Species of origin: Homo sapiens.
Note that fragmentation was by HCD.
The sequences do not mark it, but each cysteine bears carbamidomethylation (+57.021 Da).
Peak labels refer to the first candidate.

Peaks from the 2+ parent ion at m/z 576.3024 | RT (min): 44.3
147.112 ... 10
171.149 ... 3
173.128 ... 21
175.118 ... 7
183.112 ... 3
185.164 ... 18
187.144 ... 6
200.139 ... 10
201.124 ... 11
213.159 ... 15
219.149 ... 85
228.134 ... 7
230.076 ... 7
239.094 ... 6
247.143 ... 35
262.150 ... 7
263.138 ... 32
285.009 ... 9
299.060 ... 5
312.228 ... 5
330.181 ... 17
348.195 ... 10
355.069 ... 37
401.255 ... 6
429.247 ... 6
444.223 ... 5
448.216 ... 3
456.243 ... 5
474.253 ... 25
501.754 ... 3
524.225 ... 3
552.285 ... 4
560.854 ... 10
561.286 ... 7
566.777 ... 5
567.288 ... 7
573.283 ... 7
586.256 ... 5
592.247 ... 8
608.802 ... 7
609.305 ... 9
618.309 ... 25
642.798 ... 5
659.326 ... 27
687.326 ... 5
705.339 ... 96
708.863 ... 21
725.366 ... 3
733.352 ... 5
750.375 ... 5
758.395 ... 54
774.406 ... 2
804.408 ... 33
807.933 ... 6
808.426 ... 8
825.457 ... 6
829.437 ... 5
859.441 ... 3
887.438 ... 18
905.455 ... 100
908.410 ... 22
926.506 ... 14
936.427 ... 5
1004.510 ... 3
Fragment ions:
| m/z | ion |
|---|---|
| 147.112 | y1 +K |
| 474.253 | y4 +PTE |
| 561.286 | y5 +S |
| 618.309 | y6 +G |
| 705.339 | y7 +S |
| 804.408 | y8 +V |
| 905.455 | y9 +T |
| 247.143 | b2 +FV |
| 456.243 | y4-H2O |
| 687.326 | y7-H2O |
| 887.438 | y9-H2O |
| 444.223 | y9-H2O^2 |
| 330.181 | b3-H2O |
| 429.247 | b4-H2O |
| 219.149 | a2 |
| 567.288 | p-H2O^2 |
| 173.128 | internal VT-CO |
| 183.112 | internal VT-H2O |
| 201.124 | internal VT |
Rank 1: FVTVSGSPTEK 0.99
Modified residues: none | Molecular formula: C51H82N12O18 | Calculated mass: 1150.5870 Da | Error: +2.8 ppm | Share of listed intensity explained: 53%